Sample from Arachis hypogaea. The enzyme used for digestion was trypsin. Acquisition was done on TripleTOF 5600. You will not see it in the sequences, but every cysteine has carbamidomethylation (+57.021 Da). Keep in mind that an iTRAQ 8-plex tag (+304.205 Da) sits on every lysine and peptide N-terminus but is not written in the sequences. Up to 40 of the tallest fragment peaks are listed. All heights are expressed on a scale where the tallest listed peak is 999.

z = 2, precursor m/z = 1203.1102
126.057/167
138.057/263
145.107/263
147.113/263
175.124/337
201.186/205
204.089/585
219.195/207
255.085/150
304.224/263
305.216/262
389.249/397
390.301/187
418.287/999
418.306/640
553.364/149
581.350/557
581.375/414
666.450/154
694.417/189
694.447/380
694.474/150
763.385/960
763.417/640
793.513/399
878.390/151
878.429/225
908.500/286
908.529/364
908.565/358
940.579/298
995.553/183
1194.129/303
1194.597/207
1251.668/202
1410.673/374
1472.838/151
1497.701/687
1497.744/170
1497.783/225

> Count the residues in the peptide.
Residue count: 19.

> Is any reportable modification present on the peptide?
None to report.

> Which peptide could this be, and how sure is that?
#1 IYLVDSGAQYLDGTTDITR - very strong

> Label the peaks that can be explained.
389.249,y3
390.301,a1
418.287,b1
553.364,a2
581.350,b2
666.450,a3
694.447,b3
763.385,y7
793.513,b4
878.429,y8
908.529,b5
995.553,b6
1194.129,precursor-H2O²⁺
1194.597,precursor-NH3²⁺
1251.668,b9
1410.673,y13
1497.701,y14

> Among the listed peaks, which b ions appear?
b1, b2, b3, b4, b5, b6 and b9.